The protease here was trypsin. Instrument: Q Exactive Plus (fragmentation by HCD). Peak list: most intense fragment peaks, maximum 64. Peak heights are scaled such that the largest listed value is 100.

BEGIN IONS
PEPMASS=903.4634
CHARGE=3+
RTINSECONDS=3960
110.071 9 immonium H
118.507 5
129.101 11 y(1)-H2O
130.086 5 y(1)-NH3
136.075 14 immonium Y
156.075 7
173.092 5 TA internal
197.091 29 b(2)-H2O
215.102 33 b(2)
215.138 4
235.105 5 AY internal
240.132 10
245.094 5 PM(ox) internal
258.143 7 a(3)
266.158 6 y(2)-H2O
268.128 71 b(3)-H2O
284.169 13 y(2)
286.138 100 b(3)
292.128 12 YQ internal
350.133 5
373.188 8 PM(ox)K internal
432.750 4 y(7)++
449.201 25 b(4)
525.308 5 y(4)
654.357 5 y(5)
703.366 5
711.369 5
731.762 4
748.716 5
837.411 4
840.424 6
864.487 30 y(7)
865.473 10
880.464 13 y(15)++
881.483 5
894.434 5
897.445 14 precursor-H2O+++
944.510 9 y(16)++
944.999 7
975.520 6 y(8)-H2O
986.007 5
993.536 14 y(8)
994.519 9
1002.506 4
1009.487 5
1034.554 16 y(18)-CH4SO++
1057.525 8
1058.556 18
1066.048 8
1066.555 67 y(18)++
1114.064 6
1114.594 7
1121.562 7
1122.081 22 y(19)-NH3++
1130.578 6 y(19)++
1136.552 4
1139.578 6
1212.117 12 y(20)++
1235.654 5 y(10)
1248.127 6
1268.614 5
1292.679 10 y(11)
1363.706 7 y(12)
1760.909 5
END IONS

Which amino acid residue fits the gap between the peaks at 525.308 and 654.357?
The interval measures 129.049 and matches glutamate (E), residue mass 129.043.

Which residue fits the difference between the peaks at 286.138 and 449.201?
A difference of 163.063 is observed; it matches tyrosine (Y), residue mass 163.063.

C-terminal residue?
Lysine, K.

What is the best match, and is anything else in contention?
(ac)-ATAYQPM(ox)KPGK(gg)AGLEEPLEQIHK - probable

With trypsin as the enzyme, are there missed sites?
Zero.